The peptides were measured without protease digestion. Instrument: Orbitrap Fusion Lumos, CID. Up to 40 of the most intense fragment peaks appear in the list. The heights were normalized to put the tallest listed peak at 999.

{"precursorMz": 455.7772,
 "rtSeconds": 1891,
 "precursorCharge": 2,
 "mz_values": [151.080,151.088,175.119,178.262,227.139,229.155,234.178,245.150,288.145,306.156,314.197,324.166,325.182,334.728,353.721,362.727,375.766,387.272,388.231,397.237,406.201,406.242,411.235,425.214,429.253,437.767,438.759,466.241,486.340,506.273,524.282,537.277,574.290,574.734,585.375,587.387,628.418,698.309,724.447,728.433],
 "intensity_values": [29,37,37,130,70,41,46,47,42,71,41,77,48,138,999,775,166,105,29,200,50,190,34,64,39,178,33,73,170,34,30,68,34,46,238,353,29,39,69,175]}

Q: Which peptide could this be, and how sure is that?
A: VSHTVVLR 99%

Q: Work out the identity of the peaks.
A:
| m/z | ion |
|---|---|
| 175.119 | y1 |
| 306.156 | b3-18 |
| 324.166 | b3 |
| 353.721 | y6-18^2 |
| 362.727 | y6^2 |
| 387.272 | y3 |
| 397.237 | y7-18^2 |
| 406.242 | y7^2 |
| 425.214 | b4 |
| 486.340 | y4 |
| 506.273 | b5-18 |
| 524.282 | b5 |
| 587.387 | y5 |
| 724.447 | y6 |